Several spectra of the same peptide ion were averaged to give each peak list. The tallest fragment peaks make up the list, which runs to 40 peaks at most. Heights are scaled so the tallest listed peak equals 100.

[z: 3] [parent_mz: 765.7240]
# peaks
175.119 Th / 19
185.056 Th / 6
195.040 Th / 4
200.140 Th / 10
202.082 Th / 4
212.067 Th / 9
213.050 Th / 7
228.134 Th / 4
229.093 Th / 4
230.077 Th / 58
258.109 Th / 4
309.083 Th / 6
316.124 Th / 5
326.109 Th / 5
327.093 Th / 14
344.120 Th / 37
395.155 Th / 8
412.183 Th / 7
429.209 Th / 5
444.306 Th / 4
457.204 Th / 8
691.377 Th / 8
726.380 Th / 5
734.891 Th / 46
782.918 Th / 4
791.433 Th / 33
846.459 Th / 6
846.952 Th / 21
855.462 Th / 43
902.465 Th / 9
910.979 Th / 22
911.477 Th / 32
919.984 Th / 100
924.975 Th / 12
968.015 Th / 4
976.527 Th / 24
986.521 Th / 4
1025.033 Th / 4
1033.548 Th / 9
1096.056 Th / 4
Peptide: DNNIEQISSYKSEITELRR
Estimated confidence: high, 99%
Modifications: none | Calculated monoisotopic mass: 2294.1503 Da | Bonds covered: 9 of 18 | Protein match: Keratin, type I cytoskeletal 10 (KRT10, P13645) | Stretches of unproven order: D1-N2, S9-E16, L17-R18
Matched peaks: y1 = 175.12; NI-CO internal = 200.14; a2 = 202.08; b2-H2O = 212.07; b2-NH3 = 213.05; NI internal = 228.13; NN internal = 229.09; b2 = 230.08; EQ internal = 258.11; a3 = 316.12; b3-H2O = 326.11; b3-NH3 = 327.09; b3 = 344.12; a4 = 429.21; y3 = 444.31; b4 = 457.20; y11 2+ = 691.38; y12-NH3 2+ = 726.38; y12 2+ = 734.89; y13-NH3 2+ = 782.92; y13 2+ = 791.43; y14-H2O 2+ = 846.46; y14-NH3 2+ = 846.95; y14 2+ = 855.46; y15-H2O 2+ = 910.98; y15-NH3 2+ = 911.48; y15 2+ = 919.98; y16-NH3 2+ = 968.02; y16 2+ = 976.53; y8-NH3 = 986.52; y17-NH3 2+ = 1025.03; y17 2+ = 1033.55

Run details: The sample was prepared from Homo sapiens. Peptide fragmentation: HCD.